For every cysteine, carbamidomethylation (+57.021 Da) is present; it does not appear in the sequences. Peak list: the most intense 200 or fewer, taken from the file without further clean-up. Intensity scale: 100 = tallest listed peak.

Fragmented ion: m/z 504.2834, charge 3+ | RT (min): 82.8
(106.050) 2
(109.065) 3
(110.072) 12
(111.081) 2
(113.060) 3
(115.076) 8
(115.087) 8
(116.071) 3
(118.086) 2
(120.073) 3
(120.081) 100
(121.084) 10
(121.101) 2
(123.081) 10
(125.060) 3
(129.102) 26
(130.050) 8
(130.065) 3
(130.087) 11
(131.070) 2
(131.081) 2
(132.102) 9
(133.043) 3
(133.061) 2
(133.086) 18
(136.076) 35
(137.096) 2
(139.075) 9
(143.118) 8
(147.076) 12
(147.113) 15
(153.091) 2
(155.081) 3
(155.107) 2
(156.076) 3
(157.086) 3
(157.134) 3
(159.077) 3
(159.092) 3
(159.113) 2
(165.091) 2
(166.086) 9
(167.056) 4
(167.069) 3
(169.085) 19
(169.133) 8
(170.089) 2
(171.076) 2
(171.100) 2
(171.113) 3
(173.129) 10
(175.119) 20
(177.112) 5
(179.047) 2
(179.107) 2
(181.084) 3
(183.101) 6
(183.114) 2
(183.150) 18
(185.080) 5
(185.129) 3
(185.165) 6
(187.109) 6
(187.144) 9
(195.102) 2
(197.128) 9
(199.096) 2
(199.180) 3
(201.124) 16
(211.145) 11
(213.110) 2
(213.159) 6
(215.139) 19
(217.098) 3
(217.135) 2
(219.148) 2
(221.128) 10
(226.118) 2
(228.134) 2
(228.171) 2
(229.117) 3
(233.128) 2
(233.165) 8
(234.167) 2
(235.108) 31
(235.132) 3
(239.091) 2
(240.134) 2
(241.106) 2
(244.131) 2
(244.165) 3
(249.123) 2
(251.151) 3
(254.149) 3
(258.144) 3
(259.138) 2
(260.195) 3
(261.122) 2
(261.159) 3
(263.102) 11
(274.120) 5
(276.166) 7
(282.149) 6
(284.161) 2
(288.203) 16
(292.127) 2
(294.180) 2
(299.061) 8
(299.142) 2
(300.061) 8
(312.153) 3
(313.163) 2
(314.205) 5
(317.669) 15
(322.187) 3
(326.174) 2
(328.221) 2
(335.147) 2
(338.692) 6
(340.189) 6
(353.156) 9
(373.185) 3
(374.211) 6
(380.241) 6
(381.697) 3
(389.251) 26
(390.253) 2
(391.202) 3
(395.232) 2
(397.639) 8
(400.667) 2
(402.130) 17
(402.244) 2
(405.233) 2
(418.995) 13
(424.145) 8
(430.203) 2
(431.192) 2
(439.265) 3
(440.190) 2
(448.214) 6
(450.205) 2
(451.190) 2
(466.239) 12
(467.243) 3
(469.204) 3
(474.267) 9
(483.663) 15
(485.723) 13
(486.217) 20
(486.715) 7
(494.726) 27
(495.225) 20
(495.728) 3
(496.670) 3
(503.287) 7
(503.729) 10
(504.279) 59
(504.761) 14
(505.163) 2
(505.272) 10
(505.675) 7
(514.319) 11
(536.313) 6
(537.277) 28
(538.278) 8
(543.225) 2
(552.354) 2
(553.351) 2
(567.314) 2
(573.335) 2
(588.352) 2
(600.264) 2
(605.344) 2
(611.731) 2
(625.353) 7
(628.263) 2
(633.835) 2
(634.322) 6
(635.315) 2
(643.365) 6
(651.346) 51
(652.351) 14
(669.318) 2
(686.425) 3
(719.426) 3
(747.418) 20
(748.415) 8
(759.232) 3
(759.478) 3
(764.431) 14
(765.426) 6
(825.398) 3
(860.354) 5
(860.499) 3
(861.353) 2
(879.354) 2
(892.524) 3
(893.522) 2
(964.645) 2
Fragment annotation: 175.12 y1 +R; 276.17 y2 +T; 389.25 y3 +L; 651.35 y5 +FD; 326.17 y5^2; 764.43 y6 +L; 439.27 y7^2 +L; 353.16 b3 +SQH; 466.24 b4 +L; 537.28 b5 +A; 317.67 b6^2 +P; 747.42 b7 +L; 374.21 b7^2; 860.50 b8 +L; 259.14 y2-NH3; 244.13 y4-NH3^2; 335.15 b3-H2O; 322.19 int. HLA; 110.07 imm(H); 120.08 imm(F); 121.08 imm(F) iso1; 390.25 y3 iso1; 467.24 b4 iso1; 538.28 b5 iso1; 652.35 y5 iso1; 748.42 b7 iso1
Top hit: SQHLAPLLFDLTR
Confidence: near certain, 99%
Not ruled out: none in contention
Modifications: none
Precursor error: -1.3 ppm
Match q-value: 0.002
Protein: Uncharacterized protein (GL50803_0040067, A8BA81)
Residues: 266-278
Taxon: Giardia intestinalis
Measured neutral mass: 1509.828 Da
Termini: one end was not made by the enzyme
Order not fixed by the main ion series: S1-H3, F9-D10

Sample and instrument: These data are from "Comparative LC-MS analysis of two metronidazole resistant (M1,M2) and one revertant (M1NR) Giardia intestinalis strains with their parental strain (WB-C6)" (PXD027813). Organism: Giardia lamblia ATCC 50803. The sample: material: trophozoite cells; medium: TYI-S-33; strain: WB-C6; genotype: parental, metronidazole sensitive. The proteins underwent trypsin digestion. Fragmentation by HCD; spectra measured on Q Exactive Plus.